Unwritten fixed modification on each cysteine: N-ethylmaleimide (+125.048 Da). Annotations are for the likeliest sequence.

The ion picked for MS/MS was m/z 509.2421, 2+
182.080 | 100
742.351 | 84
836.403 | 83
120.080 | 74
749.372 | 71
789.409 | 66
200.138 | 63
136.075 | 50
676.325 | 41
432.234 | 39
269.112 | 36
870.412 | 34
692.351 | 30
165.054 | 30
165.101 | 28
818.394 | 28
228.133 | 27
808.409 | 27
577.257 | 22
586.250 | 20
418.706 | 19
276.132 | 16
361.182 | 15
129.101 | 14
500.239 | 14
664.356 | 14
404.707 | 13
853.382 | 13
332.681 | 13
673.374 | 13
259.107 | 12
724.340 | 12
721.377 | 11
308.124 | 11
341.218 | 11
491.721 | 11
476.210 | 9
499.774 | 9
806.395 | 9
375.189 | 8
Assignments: y1 +Y at 182.080, y2 +S at 269.112, y5 +PYG at 586.250, y6 +R at 742.351, y7 +Q at 870.412, b2 +FQ at 276.132, b3 +R at 432.234, b5 +PY at 692.351, b6 +G at 749.372, b6++ at 375.189, b7 +S at 836.403, b7++ at 418.706, y3-H2O at 308.124, y6-H2O at 724.340, y7-NH3 at 853.382, b2-NH3 at 259.107, b7-H2O at 818.394, a5 at 664.356, a6 at 721.377, a7 at 808.409, precursor-H2O++ at 500.239, F immonium at 120.080, Y immonium at 136.075
Proposed sequence: FQRPYGSY
Probability: 0.99
Lower-ranked matches: -
Calculated monoisotopic mass: 1016.4716 Da
Mass error: -1.9 ppm
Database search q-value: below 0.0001
Neutral mass: 1016.470 Da

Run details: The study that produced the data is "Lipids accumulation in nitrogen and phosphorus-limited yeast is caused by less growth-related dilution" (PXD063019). Organisms in this study: Yarrowia lipolytica and Rhodotorula toruloides. The sample: strain: IFO0880; material: cells; method: label-free data-dependent acquisition, Orbitrap Fusion Lumos. Digestion was done with trypsin. The fragmentation method was HCD.